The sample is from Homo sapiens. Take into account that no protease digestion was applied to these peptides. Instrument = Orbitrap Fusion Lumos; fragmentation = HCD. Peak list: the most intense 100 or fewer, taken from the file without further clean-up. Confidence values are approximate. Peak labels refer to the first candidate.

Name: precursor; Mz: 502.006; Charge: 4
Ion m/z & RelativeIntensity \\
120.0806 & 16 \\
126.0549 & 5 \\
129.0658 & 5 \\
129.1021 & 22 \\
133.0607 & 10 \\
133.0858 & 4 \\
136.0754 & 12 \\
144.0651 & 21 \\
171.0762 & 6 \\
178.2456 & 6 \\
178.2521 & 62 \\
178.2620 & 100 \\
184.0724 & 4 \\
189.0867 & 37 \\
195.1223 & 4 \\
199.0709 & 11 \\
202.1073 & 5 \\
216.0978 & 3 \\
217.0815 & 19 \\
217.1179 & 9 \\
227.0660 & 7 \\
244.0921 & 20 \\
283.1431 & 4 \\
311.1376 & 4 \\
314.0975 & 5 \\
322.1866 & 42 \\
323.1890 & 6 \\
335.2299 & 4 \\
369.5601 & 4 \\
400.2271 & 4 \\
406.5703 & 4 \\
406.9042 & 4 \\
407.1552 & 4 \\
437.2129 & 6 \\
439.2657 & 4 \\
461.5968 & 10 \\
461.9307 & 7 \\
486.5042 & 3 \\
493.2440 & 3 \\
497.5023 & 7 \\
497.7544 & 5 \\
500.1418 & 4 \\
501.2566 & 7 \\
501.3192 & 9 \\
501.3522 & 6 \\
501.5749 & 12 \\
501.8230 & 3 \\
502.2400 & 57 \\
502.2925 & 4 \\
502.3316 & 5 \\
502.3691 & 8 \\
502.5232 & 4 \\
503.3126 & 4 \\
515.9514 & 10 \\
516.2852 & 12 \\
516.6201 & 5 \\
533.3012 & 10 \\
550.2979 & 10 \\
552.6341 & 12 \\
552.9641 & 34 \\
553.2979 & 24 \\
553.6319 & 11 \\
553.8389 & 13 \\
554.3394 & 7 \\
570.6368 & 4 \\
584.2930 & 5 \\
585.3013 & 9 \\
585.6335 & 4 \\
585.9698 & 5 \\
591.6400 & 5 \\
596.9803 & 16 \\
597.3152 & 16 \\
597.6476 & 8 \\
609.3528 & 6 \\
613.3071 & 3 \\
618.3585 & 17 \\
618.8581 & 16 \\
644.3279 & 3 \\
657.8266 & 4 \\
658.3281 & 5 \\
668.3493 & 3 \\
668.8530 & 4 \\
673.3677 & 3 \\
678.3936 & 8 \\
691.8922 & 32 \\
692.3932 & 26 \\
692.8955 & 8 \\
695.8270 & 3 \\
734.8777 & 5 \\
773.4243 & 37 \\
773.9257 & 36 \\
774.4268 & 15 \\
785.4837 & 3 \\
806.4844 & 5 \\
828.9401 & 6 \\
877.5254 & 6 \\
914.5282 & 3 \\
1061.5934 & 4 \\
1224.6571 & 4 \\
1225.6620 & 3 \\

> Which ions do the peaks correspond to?
322.1866 → y2
437.2129 → y3
550.2979 → y4
678.3936 → y5
806.4844 → y6
877.5254 → y7
439.2657 → y7²⁺
553.8389 → y9²⁺
369.5601 → y9³⁺
618.3585 → y10²⁺
691.8922 → y11²⁺
461.5968 → y11³⁺
773.4243 → y12²⁺
515.9514 → y12³⁺
596.9803 → y14³⁺
217.0815 → b2
609.3528 → y10-H2O²⁺
828.9401 → y13-NH3²⁺
199.0709 → b2-H2O
314.0975 → b3-H2O
189.0867 → a2
497.5023 → precursor-H2O⁴⁺
407.1552 → int. DQY
120.0806 → imm(F)
136.0754 → imm(Y)
323.1890 → y2 iso1
461.9307 → y11³⁺ iso1
497.7544 → precursor-H2O⁴⁺ iso1
516.2852 → y12³⁺ iso1
516.6201 → y12³⁺ iso2
554.3394 → y9²⁺ iso1
597.3152 → y14³⁺ iso1
597.6476 → y14³⁺ iso2
618.8581 → y10²⁺ iso1
692.3932 → y11²⁺ iso1
692.8955 → y11²⁺ iso2
773.9257 → y12²⁺ iso1
774.4268 → y12²⁺ iso2

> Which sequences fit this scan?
{"DTDQYFETKAKKLDFR": "99%"}

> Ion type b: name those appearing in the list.
b2.

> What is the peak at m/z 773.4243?
The ion y12²⁺ accounts for m/z 773.4243: the last 12 residues (YFETKAKKLDFR), charge 2+.

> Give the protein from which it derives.
Very large A-kinase anchor protein (CRYBG3, Q68DQ2), residues 558 to 573.

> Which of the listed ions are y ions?
y2, y3, y4, y5, y6, y7, y9, y10, y11, y12 and y14.